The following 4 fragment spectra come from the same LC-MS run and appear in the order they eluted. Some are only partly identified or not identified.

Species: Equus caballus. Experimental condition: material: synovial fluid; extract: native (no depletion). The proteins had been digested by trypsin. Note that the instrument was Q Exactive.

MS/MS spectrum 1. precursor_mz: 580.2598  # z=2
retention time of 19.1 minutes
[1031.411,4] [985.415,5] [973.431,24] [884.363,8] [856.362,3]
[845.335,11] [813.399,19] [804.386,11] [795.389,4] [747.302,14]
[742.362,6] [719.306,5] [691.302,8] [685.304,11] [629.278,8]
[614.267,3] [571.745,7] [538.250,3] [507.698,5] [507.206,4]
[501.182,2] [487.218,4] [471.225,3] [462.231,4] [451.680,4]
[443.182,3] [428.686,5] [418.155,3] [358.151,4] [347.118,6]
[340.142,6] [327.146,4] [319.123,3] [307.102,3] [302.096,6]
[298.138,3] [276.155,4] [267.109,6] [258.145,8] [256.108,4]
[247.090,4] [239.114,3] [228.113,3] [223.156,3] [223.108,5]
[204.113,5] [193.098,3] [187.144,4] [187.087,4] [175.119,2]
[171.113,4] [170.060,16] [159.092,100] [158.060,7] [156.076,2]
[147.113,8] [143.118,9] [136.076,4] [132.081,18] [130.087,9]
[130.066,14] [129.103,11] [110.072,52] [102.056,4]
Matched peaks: nothing assigned
First choice: no peptide assigned

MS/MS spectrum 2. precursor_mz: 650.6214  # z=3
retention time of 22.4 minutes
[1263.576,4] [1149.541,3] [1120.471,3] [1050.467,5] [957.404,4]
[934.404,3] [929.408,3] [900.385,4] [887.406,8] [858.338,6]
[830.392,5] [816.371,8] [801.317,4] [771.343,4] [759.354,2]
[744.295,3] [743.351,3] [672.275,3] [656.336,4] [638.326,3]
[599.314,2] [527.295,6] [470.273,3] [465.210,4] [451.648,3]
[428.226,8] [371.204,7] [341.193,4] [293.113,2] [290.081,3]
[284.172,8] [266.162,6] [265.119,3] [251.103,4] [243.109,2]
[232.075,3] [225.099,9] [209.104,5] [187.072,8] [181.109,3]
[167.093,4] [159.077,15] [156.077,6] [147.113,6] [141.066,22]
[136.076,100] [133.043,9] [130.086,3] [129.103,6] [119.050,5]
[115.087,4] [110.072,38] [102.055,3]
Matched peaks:
- 147.113: y_1
- 284.172: y_2
- 371.204: y_3
- 470.273: y_4
- 656.336: y_5
- 816.371: y_6
- 887.406: y_7
- 1050.467: y_8
- 1149.541: y_9
- 1263.576: y_10
- 187.072: b_2
- 801.317: b_7
- 900.385: b_8
- 129.103: y_1-H2O
- 130.086: y_1-NH3
- 266.162: y_2-H2O
- 638.326: y_5-H2O
- 159.077: a_2
- 181.109: internal AH-CO
- 209.104: internal AH
- 225.099: internal SH
- 232.075: internal AC[Carbamidomethyl]
- 265.119: internal YE-CO
- 293.113: internal YE
- 102.055: immonium E
- 110.072: immonium H
- 133.043: immonium C(cam)
- 136.076: immonium Y
First choice: ADYEAHNVYAC[Carbamidomethyl]E[Carbamidomethyl]VSHK (confidence 0.45); ADYEAHNVYAC[Carbamidomethyl]EVSH[Carbamidomethyl]K (confidence 0.30)
The site of the modification is ambiguous.

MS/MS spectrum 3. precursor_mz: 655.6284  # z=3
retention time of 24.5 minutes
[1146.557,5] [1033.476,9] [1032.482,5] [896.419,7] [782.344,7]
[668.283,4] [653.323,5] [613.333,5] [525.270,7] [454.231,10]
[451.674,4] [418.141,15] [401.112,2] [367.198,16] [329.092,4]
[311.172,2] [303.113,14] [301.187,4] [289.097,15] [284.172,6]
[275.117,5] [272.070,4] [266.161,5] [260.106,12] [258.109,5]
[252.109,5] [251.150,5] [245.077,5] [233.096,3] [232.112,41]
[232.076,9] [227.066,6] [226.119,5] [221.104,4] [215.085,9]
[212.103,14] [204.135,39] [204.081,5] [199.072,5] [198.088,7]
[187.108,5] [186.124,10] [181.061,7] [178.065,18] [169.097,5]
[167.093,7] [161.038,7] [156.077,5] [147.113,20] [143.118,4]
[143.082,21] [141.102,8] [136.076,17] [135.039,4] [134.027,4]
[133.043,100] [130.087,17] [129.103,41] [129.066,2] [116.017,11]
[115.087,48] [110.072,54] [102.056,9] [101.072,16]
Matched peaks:
- 147.113: y_1
- 204.135: y_2
- 367.198: y_3
- 454.231: y_4
- 525.270: y_5
- 653.323: y_6
- 896.419: y_8
- 1033.476: y_9
- 1146.557: y_10
- 782.344: y_13++
- 143.082: b_2
- 303.113: b_3
- 129.103: y_1-H2O
- 130.087: y_1-NH3
- 186.124: y_2-H2O
- 187.108: y_2-NH3
- 115.087: a_2
- 275.117: a_3
- 418.141: internal C[Carbamidomethyl]QE
- 101.072: immonium Q
- 102.056: immonium E
- 110.072: immonium H
- 133.043: immonium C(cam)
- 136.076: immonium Y
First choice: AAC[Carbamidomethyl]VC[Carbamidomethyl]QELHN[Deamidated]QQASYGK (confidence 0.60); AAC[Carbamidomethyl]VC[Carbamidomethyl]QELHNQ[Deamidated]QASYGK (confidence 0.35)
The site of the modification is ambiguous.
Taxon: Equus caballus

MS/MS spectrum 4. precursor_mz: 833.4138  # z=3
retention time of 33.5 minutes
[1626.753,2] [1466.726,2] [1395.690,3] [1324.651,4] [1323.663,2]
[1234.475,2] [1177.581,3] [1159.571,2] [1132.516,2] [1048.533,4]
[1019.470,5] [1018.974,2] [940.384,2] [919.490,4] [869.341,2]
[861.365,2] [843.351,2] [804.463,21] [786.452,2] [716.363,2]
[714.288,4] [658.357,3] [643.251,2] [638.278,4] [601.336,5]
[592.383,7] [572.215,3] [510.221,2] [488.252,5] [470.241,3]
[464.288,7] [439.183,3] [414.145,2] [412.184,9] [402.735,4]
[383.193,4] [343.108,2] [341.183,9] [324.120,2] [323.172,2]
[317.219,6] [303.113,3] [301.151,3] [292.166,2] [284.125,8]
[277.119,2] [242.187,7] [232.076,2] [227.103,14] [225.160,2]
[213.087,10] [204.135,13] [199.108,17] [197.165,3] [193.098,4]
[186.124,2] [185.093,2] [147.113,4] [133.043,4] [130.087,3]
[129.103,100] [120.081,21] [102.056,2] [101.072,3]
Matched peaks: nothing assigned
First choice: unassigned